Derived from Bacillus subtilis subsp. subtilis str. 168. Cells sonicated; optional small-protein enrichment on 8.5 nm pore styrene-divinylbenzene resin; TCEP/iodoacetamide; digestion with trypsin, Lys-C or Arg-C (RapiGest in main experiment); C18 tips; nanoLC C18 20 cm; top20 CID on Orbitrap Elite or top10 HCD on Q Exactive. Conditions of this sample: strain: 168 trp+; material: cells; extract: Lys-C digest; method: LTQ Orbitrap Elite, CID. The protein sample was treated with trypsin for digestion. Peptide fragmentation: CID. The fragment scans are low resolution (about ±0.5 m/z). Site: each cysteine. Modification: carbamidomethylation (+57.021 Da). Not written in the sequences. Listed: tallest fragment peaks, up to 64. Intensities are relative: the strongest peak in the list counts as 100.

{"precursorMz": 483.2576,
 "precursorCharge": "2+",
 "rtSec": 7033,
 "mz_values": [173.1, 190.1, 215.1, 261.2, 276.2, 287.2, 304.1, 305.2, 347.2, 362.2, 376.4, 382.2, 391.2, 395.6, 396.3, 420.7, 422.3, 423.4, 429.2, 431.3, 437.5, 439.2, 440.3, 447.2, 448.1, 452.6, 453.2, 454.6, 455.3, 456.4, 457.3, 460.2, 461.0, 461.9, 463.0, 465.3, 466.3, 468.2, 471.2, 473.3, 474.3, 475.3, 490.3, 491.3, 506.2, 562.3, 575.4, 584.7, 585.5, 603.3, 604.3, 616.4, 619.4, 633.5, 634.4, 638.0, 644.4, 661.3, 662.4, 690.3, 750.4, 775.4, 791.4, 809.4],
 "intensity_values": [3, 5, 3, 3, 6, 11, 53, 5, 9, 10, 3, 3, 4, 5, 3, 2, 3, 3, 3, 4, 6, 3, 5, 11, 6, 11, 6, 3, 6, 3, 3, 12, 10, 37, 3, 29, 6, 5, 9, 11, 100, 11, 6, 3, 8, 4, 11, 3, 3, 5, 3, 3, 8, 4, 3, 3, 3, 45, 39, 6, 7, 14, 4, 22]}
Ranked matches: {"[Carbamyl]-LFSDIATR": 0.70}
Matched peaks:
474.3,parent-H2O++
304.1,b2
809.4,y7
460.2,y4
575.4,y5
287.2,b2-NH3
347.2,y3
619.4,b5
506.2,b4
690.3,b6
391.2,b3
644.4,y6-H2O